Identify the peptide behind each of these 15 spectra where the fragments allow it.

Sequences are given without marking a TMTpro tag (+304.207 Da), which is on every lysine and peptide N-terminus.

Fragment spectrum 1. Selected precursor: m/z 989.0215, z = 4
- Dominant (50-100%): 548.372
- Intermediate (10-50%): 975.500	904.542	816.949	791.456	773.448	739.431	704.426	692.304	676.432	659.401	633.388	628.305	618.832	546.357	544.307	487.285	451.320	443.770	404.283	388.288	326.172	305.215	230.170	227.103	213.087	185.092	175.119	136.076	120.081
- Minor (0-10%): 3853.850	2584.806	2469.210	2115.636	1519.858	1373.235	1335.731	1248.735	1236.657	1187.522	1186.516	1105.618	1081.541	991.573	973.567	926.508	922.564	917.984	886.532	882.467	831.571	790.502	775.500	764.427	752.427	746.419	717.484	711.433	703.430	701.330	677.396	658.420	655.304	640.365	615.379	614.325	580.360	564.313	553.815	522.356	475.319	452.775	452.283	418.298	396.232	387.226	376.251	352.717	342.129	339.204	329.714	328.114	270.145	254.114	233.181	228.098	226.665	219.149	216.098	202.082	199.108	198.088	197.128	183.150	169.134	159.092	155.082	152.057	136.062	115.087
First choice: VAASASLSNMVLAPLQSM(ox)QQNQDPEVFVQPK at M+1 (45%) or VAASASLSNMVLAPLQSM(ox)QQN(deam)QDPEVFVQPK (25%) or VAASASLSNMVLAPLQSM(ox)QQNQ(deam)DPEVFVQPK (5%) or VAASASLSNMVLAPLQSM(ox)Q(deam)QNQDPEVFVQPK (5%)
Ion assignments (best match):
mz,ion
120.081,Imm-F
305.215,cleaved tag
326.172,int PEV
339.204,int PLQ
342.129,int DPE
404.283,b1
451.320,y1
475.319,b2
546.357,b3
548.372,y2
615.379,b4-H2O
633.388,b4
658.420,y3-H2O
659.401,y3-NH3
676.432,y3
701.330,int PLQSM(ox)Q
704.426,b5
773.448,b6-H2O
775.500,y4
791.456,b6
886.532,b7-H2O
904.542,b7
922.564,y5
973.567,b8-H2O
991.573,b8
1105.618,b9
1236.657,b10
1335.731,b11
1519.858,b13

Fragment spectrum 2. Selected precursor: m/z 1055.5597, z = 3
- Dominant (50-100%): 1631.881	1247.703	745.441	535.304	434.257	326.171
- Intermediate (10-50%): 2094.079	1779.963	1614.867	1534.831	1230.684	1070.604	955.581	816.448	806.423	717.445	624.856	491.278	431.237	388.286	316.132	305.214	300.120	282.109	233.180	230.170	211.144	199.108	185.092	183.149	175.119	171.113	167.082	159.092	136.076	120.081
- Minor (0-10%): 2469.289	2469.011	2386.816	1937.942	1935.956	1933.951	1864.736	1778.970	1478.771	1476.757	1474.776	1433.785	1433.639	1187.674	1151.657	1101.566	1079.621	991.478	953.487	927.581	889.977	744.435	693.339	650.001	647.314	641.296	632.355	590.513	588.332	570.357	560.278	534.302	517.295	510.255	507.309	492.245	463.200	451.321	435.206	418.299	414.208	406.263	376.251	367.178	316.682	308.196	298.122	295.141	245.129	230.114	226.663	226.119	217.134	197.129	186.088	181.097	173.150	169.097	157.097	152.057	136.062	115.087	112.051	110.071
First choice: ETPLPIDPSMFPTWPAKSEQQR at M+1 (99%)
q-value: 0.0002
Ion assignments:
mz,ion
120.081,Imm-F
157.097,int PS-CO
159.092,Imm-W
167.082,int PS-H2O
169.097,int PA
171.113,int TP-CO
175.119,y1
181.097,int TP-H2O
183.149,int PL-CO
185.092,int PS
199.108,int TP
211.144,int PL
217.134,int FP-CO
245.129,int FP
282.109,int DPS-H2O
298.122,int PSM-H2O
300.120,int DPS
305.214,cleaved tag
308.196,int PLP
316.132,int PSM
326.171,int PID
406.263,a1
414.208,y3-NH3
431.237,y3
434.257,b1
463.200,int PSMF
507.309,a2
510.255,int PIDPS
517.295,b2-H2O
535.304,b2
560.278,y4
632.355,b3
641.296,int PIDPSM
647.314,y5
717.445,a4
745.441,b4
816.448,y11++
889.977,y12++
927.581,a6
955.581,b6
1070.604,b7
1079.621,y6
1230.684,y8-NH3
1247.703,y8
1433.785,y9
1534.831,y10
1614.867,y11-NH3
1631.881,y11
1778.970,y12
1779.963,y12 isotope
2094.079,y15

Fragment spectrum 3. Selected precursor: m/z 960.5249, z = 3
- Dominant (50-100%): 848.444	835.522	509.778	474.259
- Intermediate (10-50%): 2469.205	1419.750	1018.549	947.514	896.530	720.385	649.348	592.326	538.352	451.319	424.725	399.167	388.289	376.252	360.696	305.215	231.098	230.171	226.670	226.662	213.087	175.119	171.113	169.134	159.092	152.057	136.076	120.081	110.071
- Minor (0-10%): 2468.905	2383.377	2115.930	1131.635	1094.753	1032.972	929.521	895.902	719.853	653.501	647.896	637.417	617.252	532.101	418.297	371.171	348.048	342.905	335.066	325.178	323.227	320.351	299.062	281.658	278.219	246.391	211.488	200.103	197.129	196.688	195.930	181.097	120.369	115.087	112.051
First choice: ASEGAQVALAASVPDWWPTVSK at M+1 (99%)
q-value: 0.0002
Ion assignments:
mz,ion
159.092,Imm-W
305.215,cleaved tag
376.252,b1
399.167,int PDW
451.319,y1
538.352,y2
592.326,b3
637.417,y3
649.348,b4
720.385,b5
835.522,y5
848.444,b6
947.514,b7
1018.549,b8
1131.635,b9
1419.750,y9

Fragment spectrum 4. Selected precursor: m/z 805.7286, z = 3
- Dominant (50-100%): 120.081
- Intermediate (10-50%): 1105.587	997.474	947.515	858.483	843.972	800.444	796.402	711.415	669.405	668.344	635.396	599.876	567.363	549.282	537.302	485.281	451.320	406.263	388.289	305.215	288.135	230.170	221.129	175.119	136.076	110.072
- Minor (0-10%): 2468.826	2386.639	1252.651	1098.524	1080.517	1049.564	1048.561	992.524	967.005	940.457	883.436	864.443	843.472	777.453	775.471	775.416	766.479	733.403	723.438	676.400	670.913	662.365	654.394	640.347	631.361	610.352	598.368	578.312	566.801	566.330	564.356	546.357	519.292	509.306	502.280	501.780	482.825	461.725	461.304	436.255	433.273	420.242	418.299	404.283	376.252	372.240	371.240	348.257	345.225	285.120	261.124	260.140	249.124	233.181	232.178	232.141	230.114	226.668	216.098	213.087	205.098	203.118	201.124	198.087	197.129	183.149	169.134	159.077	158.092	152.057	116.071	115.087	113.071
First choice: TMMQSGGTFGTFMAIGM(ox)GIR at M+1 (99%)
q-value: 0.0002
Ion assignments:
mz,ion
120.081,Imm-F
158.092,y1-NH3
175.119,y1
198.087,int GGT-H2O
216.098,int GGT
305.215,cleaved tag
345.225,y3
406.263,b1
485.281,y5-CH4SO
509.306,a2
519.292,b2-H2O
537.302,b2
549.282,y5
598.368,y6-CH4SO
640.347,a3
662.365,y6
668.344,b3
669.405,y7-CH4SO
733.403,y7
796.402,b4
800.444,y8-CH4SO
864.443,y8
883.436,b5
940.457,b6
947.515,y9-CH4SO
997.474,b7
1048.561,y10-CH4SO
1049.564,y10-CH4SO isotope
1080.517,b8-H2O
1098.524,b8
1105.587,y11-CH4SO
1252.651,y12-CH4SO

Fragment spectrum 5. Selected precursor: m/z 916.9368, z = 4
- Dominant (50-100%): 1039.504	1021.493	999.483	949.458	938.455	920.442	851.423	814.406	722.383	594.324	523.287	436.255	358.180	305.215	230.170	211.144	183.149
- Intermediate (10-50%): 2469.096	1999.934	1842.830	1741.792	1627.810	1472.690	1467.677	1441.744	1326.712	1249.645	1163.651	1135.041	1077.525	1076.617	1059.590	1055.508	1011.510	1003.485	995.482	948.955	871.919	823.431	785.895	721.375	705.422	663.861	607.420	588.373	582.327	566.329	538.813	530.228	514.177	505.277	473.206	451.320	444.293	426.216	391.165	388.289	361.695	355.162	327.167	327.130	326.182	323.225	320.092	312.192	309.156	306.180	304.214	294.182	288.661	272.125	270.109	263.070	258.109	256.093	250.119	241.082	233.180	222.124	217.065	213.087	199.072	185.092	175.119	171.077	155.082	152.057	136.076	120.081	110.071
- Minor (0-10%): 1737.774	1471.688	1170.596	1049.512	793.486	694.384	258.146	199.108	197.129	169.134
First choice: MSAQESTPIM(ox)N(deam)GVTGPDGEDYSPWADRK (85%)
Error: -3.7 ppm
Ion assignments:
mz,ion
136.076,Imm-Y
155.082,int GP
183.149,int PI-CO
185.092,int SP
199.108,int TP
211.144,int PI
213.087,int PD
258.109,int QE
258.146,int GVT
263.070,int M(ox)N(deam)
270.109,int GPD
272.125,int N(deam)GV
294.182,int TPI-H2O
304.214,y2++
305.215,cleaved tag
312.192,int TPI
320.092,int M(ox)N(deam)G
327.130,int GPDG
358.180,int PIM(ox)
436.255,b1
451.320,y1
473.206,int PIM(ox)N(deam)
505.277,b2-H2O
514.177,int PDGED
523.287,b2
530.228,int PIM(ox)N(deam)G
538.813,y6++
566.329,a3
582.327,y7++
594.324,b3
607.420,y2
663.861,y8++
694.384,a4
705.422,y3-NH3
721.375,y9++
722.383,b4
785.895,y10++
793.486,y4
814.406,y11++
823.431,a5
851.423,b5
871.919,y12++
920.442,y13++
938.455,b6
948.955,y14++
949.458,y14++ isotope
999.483,y15++
1011.510,a7
1021.493,b7-H2O
1039.504,b7
1059.590,y6-NH3
1076.617,y6
1077.525,y17++
1135.041,y18++
1163.651,y7
1249.645,b9
1326.712,y8
1441.744,y9
1627.810,y11

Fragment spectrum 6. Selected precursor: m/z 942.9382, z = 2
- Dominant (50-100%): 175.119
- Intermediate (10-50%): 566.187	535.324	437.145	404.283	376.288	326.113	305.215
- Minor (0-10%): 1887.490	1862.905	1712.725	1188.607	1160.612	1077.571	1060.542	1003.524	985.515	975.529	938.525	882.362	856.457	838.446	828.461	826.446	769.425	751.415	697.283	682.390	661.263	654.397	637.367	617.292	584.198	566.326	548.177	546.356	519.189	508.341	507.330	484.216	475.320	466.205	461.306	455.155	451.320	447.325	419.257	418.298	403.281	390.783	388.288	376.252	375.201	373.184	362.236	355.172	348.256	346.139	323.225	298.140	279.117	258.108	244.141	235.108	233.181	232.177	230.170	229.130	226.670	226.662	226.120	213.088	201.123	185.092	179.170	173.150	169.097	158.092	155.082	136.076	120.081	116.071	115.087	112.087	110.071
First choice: VMFSSFGQIEEC(triox)R (90%)
Error: -5.3 ppm; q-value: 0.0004
Ion assignments:
mz,ion
112.087,Imm-R-NH3
120.081,Imm-F
158.092,y1-NH3
175.119,y1
235.108,int FS
279.117,int MF
305.215,cleaved tag
326.113,y2
376.288,a1
404.283,b1
437.145,y3-H2O
455.155,y3
507.330,a2
535.324,b2
566.187,y4-H2O
584.198,y4
654.397,a3
682.390,b3
697.283,y5
751.415,b4-H2O
769.425,b4
828.461,a5
838.446,b5-H2O
856.457,b5
882.362,y7
975.529,a6
985.515,b6-H2O
1003.524,b6
1060.542,b7
1160.612,a8
1188.607,b8

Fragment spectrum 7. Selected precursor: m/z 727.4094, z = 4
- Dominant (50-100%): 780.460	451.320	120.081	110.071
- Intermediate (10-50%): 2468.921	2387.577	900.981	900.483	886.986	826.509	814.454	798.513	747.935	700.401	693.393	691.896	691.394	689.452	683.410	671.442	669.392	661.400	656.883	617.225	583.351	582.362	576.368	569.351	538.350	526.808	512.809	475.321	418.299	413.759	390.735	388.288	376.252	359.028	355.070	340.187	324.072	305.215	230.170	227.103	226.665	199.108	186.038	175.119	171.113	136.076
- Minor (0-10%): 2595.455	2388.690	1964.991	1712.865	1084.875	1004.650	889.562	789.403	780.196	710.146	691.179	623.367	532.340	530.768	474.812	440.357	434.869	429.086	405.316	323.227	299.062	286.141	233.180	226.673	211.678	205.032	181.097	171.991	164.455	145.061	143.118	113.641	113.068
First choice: GITLHPELFSIDN(deam)GLLTPTMK (90%)
Error: -1.2 ppm
Ion assignments:
mz,ion
110.071,Imm-H
120.081,Imm-F
143.118,int GL-CO
171.113,int GL
181.097,int TP-H2O
199.108,int TP
227.103,int PE
286.141,int N(deam)GL
305.215,cleaved tag
340.187,int PEL
390.735,y4++
413.759,b5++
451.320,y1
475.321,b2
526.808,b7++
576.368,b3
582.362,y2
583.351,b8++
656.883,b9++
671.442,b4-H2O
683.410,y3
689.452,b4
691.394,b10-H2O++
691.896,b10-H2O++ isotope
700.401,b10++
747.935,b11-H2O++
780.460,y4
798.513,a5
814.454,b12++
826.509,b5
900.483,b14++
900.981,b14++ isotope

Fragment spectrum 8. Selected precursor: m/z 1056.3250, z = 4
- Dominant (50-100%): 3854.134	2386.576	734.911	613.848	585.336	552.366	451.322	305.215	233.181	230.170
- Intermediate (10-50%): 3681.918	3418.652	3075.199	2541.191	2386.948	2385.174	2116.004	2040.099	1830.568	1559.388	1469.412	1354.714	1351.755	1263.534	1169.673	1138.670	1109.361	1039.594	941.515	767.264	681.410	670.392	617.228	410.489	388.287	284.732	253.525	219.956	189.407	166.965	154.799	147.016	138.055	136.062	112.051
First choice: TKSEN(deam)GLEFTSSGSANTETTKVTGSLETK (85%)
Error: +1.5 ppm; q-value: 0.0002
Ion assignments:
mz,ion
305.215,cleaved tag
451.322,y1
552.366,y2
585.336,b5++
613.848,b6++
670.392,b7++
681.410,y3
734.911,b8++
1039.594,y7
1138.670,y8
1169.673,b5

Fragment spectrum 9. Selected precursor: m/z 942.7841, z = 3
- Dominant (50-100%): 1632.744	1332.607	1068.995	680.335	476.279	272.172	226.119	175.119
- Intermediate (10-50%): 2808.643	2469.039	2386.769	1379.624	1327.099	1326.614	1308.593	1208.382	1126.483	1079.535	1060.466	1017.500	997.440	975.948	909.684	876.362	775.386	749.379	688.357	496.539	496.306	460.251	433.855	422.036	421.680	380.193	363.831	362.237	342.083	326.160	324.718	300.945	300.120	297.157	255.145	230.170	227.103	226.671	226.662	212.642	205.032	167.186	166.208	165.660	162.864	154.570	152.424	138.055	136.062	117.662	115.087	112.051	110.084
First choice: GNPDSVSNTPEMEQRETTSSTPR at M+2 (90%)
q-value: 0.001
Ion assignments:
mz,ion
175.119,y1
255.145,y2-NH3
272.172,y2
300.120,int PDS
362.237,b1
460.251,y4
476.279,b2
688.357,b4
749.379,y7
775.386,b5
975.948,y17++
1017.500,y9-NH3
1068.995,y19++

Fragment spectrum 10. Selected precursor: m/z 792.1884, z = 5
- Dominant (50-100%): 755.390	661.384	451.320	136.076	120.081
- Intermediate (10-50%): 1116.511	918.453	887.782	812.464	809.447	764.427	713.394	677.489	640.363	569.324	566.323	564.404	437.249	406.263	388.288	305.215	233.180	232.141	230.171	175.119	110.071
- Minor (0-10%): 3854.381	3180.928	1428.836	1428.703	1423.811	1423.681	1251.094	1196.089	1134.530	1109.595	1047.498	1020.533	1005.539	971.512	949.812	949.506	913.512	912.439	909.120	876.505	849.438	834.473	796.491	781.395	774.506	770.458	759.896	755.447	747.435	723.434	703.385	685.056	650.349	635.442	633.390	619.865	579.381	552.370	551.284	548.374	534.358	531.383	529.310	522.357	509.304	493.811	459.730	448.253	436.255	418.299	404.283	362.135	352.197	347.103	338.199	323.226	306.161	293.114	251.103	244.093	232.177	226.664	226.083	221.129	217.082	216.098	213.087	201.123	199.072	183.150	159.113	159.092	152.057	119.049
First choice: TYADYESVNECMEGVCKM(ox)YEEHLKR at M+1 (45%) or TYADYESVNECM(ox)EGVCKMYEEHLKR at M+1 (40%)
Ion assignments (best match):
mz,ion
110.071,Imm-H
136.076,Imm-Y
175.119,y1
305.215,cleaved tag
347.103,int NEC
406.263,b1
493.811,y5++
569.324,b2
640.363,b3
755.390,b4
918.453,b5
1047.498,b6
1116.511,b7-H2O
1134.530,b7

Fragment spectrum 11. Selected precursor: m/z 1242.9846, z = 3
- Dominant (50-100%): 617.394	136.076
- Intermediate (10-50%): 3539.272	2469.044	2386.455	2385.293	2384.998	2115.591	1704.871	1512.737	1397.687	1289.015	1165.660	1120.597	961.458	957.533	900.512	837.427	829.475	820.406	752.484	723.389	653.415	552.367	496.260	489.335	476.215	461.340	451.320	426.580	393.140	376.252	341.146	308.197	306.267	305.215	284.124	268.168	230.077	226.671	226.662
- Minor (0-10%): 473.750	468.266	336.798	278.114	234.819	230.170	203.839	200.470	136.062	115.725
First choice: AIQPDAGYYNDLVPPIGMLNNPMNAVTTK at M+1 (60%) or AIQPDAGYYNDLVPPIGMLN(deam)NPMNAVTTK (20%) or AIQPDAGYYNDLVPPIGMLNN(deam)PMNAVTTK (15%)
Ion assignments (best match):
mz,ion
136.076,Imm-Y
230.077,int ND
268.168,int PIG
278.114,int YN
284.124,int PDA
305.215,cleaved tag
308.197,int PPI
341.146,int QPD
376.252,b1
393.140,int YND
451.320,y1
461.340,a2
489.335,b2
496.260,int PPIGM
552.367,y2
617.394,b3
653.415,y3
752.484,y4
829.475,b5
900.512,b6
957.533,b7
1120.597,b8
1165.660,y8
1512.737,b11

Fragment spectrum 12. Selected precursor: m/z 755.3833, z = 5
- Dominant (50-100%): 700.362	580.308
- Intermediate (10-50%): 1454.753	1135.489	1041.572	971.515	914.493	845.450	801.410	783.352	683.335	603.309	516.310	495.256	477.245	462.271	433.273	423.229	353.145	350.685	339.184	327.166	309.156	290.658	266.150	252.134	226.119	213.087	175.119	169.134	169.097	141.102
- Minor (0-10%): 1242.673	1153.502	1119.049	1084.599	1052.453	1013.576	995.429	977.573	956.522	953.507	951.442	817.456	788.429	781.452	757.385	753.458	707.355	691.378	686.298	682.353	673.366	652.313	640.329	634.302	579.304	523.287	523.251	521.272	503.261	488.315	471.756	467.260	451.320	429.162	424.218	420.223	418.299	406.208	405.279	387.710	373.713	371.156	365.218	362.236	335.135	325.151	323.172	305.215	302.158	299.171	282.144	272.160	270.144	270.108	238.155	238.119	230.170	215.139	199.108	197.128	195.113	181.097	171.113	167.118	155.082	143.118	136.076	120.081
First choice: GAM(ox)PPAPVPAGTPAPPGPATMMPDGTLGLTPPTTER at M+1 (90%)
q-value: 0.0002
Ion assignments:
mz,ion
141.102,int PA-CO
143.118,int LG-CO
155.082,int PG
167.118,int PP-CO
169.097,int PA
169.134,int PV-CO
171.113,int LG
175.119,y1
181.097,int TP-H2O
195.113,int PP
197.128,int PV
199.108,int TP
213.087,int PD
215.139,int TL
226.119,int PAG
252.134,int PPG
266.150,int PPA
270.108,int PDG
270.144,int TPA
272.160,int GTL
302.158,y5++
305.215,cleaved tag
323.172,int APPG
327.166,int PAGT
350.685,y6++
362.236,b1
365.218,int PAPV
371.156,int PDGT
405.279,a2
420.223,int PAPPG
424.218,int PAGTP
433.273,b2
462.271,int PPAPV
495.256,int PAGTPA
516.310,b3-CH4SO
521.272,int PPGPAT
523.287,int PVPAGT
580.308,b3
603.309,y5
682.353,y6-H2O
683.335,y6-NH3
700.362,y6
781.452,b6-CH4SO
801.410,y7
817.456,a6
845.450,b6
914.493,y8
953.507,y9-H2O
971.515,y9
977.573,b8-CH4SO
1013.576,a8
1041.572,b8
1084.599,y10
1119.049,y22++
1242.673,y12
1454.753,y14

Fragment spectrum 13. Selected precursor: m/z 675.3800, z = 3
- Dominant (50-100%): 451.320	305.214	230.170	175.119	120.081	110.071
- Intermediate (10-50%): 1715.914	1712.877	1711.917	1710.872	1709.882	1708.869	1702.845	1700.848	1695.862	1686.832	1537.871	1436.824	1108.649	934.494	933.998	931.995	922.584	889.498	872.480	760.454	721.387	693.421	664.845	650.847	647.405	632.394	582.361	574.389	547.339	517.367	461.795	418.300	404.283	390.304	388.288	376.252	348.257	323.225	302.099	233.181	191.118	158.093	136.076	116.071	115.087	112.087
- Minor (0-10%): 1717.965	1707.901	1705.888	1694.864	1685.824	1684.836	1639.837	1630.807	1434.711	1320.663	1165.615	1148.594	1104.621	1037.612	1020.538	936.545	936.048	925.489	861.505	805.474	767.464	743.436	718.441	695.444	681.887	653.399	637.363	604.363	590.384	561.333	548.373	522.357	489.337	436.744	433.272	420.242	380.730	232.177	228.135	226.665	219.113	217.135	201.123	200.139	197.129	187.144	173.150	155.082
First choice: LEGREFEYLMK at M+1 (99%)
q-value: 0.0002
Ion assignments:
mz,ion
112.087,Imm-R-NH3
120.081,Imm-F
136.076,Imm-Y
305.214,cleaved tag
380.730,b4++
390.304,a1
418.300,b1
436.744,b5-NH3++
451.320,y1
547.339,b2
582.361,y2
604.363,b3
664.845,b8++
695.444,y3
721.387,b9++
743.436,b4-NH3
760.454,b4
861.505,a5
872.480,b5-NH3
889.498,b5
1148.594,b7-NH3
1165.615,b7

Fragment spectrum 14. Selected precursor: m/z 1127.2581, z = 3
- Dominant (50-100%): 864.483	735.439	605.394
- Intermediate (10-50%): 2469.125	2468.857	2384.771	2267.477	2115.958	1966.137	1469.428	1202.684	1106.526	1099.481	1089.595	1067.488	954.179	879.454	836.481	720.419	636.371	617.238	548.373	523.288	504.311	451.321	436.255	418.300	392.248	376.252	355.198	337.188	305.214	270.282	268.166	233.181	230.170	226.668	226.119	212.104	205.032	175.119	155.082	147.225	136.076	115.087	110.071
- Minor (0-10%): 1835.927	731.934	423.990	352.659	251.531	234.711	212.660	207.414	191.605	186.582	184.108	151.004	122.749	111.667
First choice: MSLVEPQIPGISIPTDTSNM(ox)DLN(deam)GPK (90%)
Error: -0.7 ppm
Ion assignments:
mz,ion
268.166,int IPG
305.214,cleaved tag
355.198,int PGIS
436.255,b1
451.321,y1
523.288,b2
548.373,y2
605.394,y3
636.371,b3
720.419,y4
735.439,b4
864.483,b5
1089.595,b7
1202.684,b8

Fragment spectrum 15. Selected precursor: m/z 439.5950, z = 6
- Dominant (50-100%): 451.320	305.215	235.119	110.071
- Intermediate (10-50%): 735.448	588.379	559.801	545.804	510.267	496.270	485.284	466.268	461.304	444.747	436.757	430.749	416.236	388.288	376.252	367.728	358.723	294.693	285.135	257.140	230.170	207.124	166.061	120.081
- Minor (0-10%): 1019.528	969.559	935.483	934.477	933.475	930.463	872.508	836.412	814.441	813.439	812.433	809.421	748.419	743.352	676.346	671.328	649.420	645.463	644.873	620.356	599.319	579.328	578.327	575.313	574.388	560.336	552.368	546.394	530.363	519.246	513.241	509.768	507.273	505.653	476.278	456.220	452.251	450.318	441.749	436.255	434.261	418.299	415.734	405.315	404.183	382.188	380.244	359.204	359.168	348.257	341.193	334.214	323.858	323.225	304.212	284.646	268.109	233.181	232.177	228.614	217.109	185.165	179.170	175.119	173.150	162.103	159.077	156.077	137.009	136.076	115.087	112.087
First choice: APSRN(deam)GMVLKPHFHK (99%)
Error: +0.4 ppm; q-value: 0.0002
Ion assignments:
mz,ion
110.071,Imm-H
112.087,Imm-R-NH3
120.081,Imm-F
207.124,int PH-CO
235.119,int PH
257.140,int HF-CO
285.135,int HF
294.693,y2++
305.215,cleaved tag
323.858,y5+++
341.193,int PSR
348.257,a1
358.723,b4++
359.168,int SRN(deam)
376.252,b1
382.188,int PHF
416.236,b5++
436.757,y4++
444.747,b6++
451.320,y1
456.220,int PSRN(deam)
485.284,y5++
505.653,y7+++
510.267,b7++
513.241,int PSRN(deam)G
519.246,int PHFH
530.363,int KP
546.394,int LK
559.801,b8++
560.336,b3
588.379,y2
645.463,int VLK
735.448,y3
814.441,b5-NH3
872.508,y4
969.559,y5
1019.528,b7

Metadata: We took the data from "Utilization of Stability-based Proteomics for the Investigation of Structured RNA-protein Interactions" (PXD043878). The sample was sourced from Homo sapiens. Recorded for this sample: strain: LNCaP; material: nuclear lysate. The enzyme used for digestion was trypsin. For these measurements the instrument was Orbitrap Exploris 480 and fragmentation was done by HCD.